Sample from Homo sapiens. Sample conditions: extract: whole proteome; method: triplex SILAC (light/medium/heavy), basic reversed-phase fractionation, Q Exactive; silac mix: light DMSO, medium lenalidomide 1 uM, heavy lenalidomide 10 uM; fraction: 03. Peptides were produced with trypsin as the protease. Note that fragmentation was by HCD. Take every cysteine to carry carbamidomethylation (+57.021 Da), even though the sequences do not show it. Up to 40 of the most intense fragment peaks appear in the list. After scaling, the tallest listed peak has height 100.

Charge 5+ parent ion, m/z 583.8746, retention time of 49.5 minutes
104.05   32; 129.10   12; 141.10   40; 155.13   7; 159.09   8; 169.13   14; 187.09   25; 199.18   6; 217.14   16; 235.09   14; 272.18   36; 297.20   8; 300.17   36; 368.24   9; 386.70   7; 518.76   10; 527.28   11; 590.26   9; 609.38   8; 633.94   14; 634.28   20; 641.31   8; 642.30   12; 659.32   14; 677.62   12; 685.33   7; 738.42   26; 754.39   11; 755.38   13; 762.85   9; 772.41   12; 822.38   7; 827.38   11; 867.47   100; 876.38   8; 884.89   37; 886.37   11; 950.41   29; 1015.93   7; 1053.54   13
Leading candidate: QKAEMALLMMDEDEDSKKHFNYNK
How sure: probable, 90%
Other candidates: none
Modified residues: none
Formula: C124H195N33O42S3
Theoretical neutral mass: 2914.3300 Da
Precursor error: +2.3 ppm
Intensity explained: 56%
Organism: Homo sapiens
Peak assignments:
imm(M) 104.05
y1-H2O 129.10
b7++ 386.70
y14+++ 590.26
y15+++ 633.94
y15+++ isotope 634.28
b6-H2O 641.31
b6-NH3 642.30
b6 659.32
y16+++ 677.62
y5 685.33
b7-H2O 754.39
b7-NH3 755.38
y12++ 762.85
b7 772.41
y13++ 827.38
b8-H2O 867.47
y14-NH3++ 876.38
y14++ 884.89
y15++ 950.41
y16++ 1015.93